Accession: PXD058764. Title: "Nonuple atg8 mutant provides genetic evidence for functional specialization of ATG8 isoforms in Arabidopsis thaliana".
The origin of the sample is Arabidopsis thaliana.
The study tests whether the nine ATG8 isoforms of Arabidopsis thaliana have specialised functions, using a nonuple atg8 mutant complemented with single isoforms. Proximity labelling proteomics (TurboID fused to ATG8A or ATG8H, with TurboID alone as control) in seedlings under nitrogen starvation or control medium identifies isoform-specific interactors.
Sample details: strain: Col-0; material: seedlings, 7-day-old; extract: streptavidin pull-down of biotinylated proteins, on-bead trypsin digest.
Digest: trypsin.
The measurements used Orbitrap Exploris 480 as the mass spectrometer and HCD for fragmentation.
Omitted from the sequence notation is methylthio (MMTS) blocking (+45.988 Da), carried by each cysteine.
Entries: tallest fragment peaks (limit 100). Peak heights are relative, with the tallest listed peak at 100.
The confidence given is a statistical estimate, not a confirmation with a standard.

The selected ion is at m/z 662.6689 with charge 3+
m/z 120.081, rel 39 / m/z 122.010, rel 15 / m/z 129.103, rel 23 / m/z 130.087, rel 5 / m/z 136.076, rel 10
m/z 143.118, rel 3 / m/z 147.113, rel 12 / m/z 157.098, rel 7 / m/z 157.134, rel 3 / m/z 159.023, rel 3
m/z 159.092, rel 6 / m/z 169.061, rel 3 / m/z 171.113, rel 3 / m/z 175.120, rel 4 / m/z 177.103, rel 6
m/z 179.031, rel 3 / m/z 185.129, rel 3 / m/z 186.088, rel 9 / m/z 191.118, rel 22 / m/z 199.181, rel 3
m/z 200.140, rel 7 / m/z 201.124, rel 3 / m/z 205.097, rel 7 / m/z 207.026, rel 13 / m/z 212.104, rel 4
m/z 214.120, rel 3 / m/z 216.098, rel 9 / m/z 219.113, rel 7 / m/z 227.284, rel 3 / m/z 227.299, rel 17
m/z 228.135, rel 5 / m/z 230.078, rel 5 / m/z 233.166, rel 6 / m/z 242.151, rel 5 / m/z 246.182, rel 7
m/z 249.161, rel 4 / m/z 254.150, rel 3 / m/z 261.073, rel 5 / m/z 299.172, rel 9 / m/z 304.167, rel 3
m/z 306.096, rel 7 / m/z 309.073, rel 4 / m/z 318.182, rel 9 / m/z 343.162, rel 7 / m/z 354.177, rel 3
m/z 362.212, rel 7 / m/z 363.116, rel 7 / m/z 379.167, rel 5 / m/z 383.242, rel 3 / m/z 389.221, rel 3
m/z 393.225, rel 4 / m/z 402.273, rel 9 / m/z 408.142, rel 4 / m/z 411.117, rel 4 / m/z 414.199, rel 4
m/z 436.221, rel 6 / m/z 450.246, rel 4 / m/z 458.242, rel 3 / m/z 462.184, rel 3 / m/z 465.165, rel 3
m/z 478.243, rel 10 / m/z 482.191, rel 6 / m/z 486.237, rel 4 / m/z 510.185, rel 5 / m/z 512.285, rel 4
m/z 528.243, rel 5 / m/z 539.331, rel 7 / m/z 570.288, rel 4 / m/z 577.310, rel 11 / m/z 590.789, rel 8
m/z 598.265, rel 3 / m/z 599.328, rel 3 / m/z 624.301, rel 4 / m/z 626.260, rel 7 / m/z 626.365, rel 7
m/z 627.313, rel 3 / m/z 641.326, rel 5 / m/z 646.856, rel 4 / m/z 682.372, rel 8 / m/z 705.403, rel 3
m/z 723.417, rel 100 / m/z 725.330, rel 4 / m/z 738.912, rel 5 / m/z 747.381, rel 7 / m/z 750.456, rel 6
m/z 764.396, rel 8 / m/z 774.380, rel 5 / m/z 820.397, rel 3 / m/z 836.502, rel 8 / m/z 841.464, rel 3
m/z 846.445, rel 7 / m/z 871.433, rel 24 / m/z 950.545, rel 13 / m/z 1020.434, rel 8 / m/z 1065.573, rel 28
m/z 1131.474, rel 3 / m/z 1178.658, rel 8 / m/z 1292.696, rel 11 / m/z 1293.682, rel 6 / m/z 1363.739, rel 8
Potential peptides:
- CGVGFIANLDNIPSHGVVK	99%
Molecular formula: C87H140N24O25S2
Theoretical neutral mass: 1984.9863 Da
Intensity explained: 62%
Bond coverage: 16 of 18
Termini: one end was not made by the enzyme
Order taken from the database: C1-G2, G16-V17
Annotation:
120.08,imm. F
122.01,a(1)+
129.10,y(1)-H2O+
130.09,y(1)-NH3+
147.11,y(1)+
157.10,internal-GV
157.13,internal-IA-CO
177.10,internal-GF-CO
179.03,a(2)+
185.13,internal-IA
186.09,internal-AN
200.14,internal-NL-CO
205.10,internal-GF
207.03,b(2)+
214.12,internal-GVG
228.14,internal-NL
230.08,internal-DN
246.18,y(2)+
299.17,internal-IAN
304.17,internal-VGF
306.10,b(3)+
318.18,internal-GFI
343.16,internal-NLD
362.21,y(7)++
363.12,b(4)+
389.22,internal-GFIA
393.23,internal-HGVV
402.27,y(4)+
414.20,internal-ANLD
478.24,internal-PSHGV
482.19,a(5)+
510.19,b(5)+
539.33,y(5)+
577.31,internal-PSHGVV
626.37,y(6)+
646.86,y(12)++
682.37,y(13)++
705.40,y(7)-H2O+
723.42,y(7)+
738.91,y(14)++
836.50,y(8)+
950.55,y(9)+
1065.57,y(10)+
1178.66,y(11)+
1292.70,y(12)+
1363.74,y(13)+